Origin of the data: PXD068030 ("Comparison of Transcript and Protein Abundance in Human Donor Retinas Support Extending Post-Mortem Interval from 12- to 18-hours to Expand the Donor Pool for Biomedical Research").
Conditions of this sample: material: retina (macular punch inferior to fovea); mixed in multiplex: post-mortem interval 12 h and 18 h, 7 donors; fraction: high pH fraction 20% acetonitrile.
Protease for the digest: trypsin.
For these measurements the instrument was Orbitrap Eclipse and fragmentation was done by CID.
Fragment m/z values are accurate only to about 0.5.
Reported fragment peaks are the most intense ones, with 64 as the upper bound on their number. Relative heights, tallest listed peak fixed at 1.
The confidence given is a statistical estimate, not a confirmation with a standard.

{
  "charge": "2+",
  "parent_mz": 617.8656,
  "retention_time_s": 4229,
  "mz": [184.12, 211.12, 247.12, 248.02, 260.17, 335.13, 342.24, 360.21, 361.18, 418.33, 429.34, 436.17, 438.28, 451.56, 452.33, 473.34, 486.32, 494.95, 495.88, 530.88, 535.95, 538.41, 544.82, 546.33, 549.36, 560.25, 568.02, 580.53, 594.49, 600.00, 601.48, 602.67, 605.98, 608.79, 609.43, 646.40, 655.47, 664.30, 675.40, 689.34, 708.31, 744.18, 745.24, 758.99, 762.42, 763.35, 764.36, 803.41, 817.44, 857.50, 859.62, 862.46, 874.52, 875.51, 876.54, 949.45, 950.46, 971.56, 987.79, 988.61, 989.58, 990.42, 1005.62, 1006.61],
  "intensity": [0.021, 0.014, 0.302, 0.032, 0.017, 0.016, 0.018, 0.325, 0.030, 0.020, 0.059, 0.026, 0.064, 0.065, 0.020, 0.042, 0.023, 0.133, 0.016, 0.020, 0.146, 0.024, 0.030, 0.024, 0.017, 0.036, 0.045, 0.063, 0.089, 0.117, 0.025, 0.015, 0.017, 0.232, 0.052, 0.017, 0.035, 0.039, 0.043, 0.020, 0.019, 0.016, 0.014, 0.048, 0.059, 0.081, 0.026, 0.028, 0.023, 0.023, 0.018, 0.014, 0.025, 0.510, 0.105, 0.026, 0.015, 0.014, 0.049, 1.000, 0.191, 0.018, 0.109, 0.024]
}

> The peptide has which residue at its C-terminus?
L/I = leucine or isoleucine.

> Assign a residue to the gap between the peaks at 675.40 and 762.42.
Gap 87.02: serine (S), residue mass 87.03.

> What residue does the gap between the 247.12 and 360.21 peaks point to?
The separation is 113.09, consistent with leucine or isoleucine (L/I) at residue mass 113.08.

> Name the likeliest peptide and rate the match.
#1 [TMTpro]-IQESLIDL | 0.90
#2 [TMTpro]-LQESLLDL | 0.05
I/L variants: identical fragment masses.

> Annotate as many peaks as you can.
[(247.12, "y_2"), (360.21, "y_3"), (361.18, "y_3 isotope"), (473.34, "y_4"), (546.33, "b_2"), (560.25, "y_5"), (608.79, "p-H2O^2+"), (675.40, "b_3"), (689.34, "y_6"), (762.42, "b_4"), (817.44, "y_7"), (857.50, "b_5-H2O"), (875.51, "b_5"), (876.54, "b_5 isotope"), (988.61, "b_6"), (989.58, "b_6 isotope")]

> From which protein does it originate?
Syndetin (VPS50, Q96JG6), residues 679 to 686 (shared; other genes: 1).

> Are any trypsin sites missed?
There are none.